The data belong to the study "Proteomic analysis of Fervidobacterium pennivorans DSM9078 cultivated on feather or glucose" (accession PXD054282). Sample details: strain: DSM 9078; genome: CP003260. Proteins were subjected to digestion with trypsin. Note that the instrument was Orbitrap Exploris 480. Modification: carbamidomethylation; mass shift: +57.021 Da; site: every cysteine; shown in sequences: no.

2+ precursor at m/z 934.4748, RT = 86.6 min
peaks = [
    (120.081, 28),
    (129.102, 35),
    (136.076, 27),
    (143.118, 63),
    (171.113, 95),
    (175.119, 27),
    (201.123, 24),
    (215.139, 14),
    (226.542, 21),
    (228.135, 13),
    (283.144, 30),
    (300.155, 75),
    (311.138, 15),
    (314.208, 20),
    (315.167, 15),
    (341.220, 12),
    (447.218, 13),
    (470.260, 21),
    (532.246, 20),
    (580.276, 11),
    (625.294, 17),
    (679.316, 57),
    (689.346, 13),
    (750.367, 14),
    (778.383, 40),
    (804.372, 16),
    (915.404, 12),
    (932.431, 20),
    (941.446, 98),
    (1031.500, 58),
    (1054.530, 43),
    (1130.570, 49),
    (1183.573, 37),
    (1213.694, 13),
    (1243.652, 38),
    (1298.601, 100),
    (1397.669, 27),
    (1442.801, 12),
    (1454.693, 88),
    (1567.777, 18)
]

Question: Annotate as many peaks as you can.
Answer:
  1031.500 y9
  1130.570 y10
  1243.652 y11
  129.102 y1-H2O
  283.144 a2
  120.081 Imm-F
  136.076 Imm-Y
  932.431 y8
  625.294 b5
  804.372 y7
  311.138 b2
  315.167 y3-H2O
  689.346 y6
  447.218 y4
  915.404 y8-NH3
  341.220 NLL internal

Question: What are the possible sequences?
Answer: FYSNLLVVQDLENGEK
Estimated confidence: 0.99
Further peaks fit a co-eluting peptide: AVELGVDEIYVFNNER [z=2] - b2 171.113, y1 175.119, b3 300.155, b5 470.260, y4 532.246, y5 679.316, y6 778.383, y7 941.446, y8 1054.530, y9 1183.573, y10 1298.601, y11 1397.669, y12 1454.693, y13 1567.777